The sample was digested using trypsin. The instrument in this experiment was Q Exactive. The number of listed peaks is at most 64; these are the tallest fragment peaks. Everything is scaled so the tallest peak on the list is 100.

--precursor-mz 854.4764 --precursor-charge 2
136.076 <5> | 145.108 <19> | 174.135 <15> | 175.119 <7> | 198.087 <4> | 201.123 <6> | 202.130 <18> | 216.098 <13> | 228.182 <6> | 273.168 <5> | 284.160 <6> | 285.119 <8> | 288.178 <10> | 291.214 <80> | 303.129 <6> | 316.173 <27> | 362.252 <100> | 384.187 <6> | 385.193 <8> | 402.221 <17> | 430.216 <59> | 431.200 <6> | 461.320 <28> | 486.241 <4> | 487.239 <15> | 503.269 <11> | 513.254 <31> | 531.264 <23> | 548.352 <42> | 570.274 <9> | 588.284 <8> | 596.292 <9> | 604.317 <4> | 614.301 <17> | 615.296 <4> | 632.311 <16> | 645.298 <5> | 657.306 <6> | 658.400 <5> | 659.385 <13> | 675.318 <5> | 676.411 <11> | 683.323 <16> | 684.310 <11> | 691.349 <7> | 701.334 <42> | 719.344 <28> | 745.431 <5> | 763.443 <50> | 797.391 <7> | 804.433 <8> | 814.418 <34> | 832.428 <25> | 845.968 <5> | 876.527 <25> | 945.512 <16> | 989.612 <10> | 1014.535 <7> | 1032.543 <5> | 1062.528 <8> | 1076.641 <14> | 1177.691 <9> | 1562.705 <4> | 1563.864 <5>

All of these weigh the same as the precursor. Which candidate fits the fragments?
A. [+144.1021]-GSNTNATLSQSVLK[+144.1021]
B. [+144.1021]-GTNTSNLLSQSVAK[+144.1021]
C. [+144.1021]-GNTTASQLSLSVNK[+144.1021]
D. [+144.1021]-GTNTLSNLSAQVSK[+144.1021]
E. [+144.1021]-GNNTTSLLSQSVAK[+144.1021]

Which one? E, [+144.1021]-GNNTTSLLSQSVAK[+144.1021]. Matched b and y ions: 2 for A, 13 for B, 3 for C, 8 for D and 19 for E.

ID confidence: confident
Ions assigned: 145.108 whole tag, 174.135 a1, 198.087 int(NT-18), 201.123 int(SL), 202.130 b1, 216.098 int(NT), 285.119 int(SQS-18), 288.178 a2, 291.214 y1, 303.129 int(SQS), 316.173 b2, 362.252 y2, 402.221 a3, 430.216 b3, 461.320 y3, 503.269 a4, 513.254 b4-18, 531.264 b4, 548.352 y4, 604.317 a5, 614.301 b5-18, 632.311 b5, 658.400 y5-18, 659.385 y5-17, 676.411 y5, 691.349 a6, 701.334 b6-18, 719.344 b6, 745.431 y6-18, 763.443 y6, 804.433 a7, 814.418 b7-18, 832.428 b7, 845.968 p-17^2+, 876.527 y7, 945.512 b8, 989.612 y8, 1014.535 b9-18, 1032.543 b9, 1076.641 y9, 1177.691 y10